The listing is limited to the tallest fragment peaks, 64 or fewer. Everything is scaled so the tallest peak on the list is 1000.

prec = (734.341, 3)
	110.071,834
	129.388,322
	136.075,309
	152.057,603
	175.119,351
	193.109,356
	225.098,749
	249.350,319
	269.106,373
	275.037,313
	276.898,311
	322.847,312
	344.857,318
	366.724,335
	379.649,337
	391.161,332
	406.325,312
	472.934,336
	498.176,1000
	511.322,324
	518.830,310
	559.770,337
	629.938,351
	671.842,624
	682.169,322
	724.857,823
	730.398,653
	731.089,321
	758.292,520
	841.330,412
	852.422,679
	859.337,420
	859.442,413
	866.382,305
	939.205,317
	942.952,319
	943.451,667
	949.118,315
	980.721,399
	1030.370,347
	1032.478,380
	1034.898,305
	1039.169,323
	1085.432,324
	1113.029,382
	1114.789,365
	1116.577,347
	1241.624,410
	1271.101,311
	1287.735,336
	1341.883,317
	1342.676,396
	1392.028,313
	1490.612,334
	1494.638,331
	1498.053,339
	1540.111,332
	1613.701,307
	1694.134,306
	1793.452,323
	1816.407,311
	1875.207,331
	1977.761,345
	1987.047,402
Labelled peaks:
110.071: immonium H
136.075: immonium Y
175.119: y1
269.106: b2
379.649: b6 2+
498.176: b4
671.842: y10 2+
730.398: y5
758.292: b6
841.330: b7-H2O
852.422: y13 2+
859.337: b7
859.442: y6
1032.478: y16 2+
1085.432: b9
1116.577: y8
1342.676: y10
Peptide call: HMNDPYTPEEKEWQQIR
Chance of being right: 0.99
Alternative assignments: nothing close
Modified residues: none; Calculated mass: 2200.0008 Da; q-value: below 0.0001; Precursor neutral mass: 2200.001 Da

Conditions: The sample originates from Chlamydomonas reinhardtii. Recorded for this sample: material: soluble secretome of mating gametes; extract: SDS-PAGE gel slice, tryptic digest. Digested with trypsin. The peptides were measured on Orbitrap Fusion.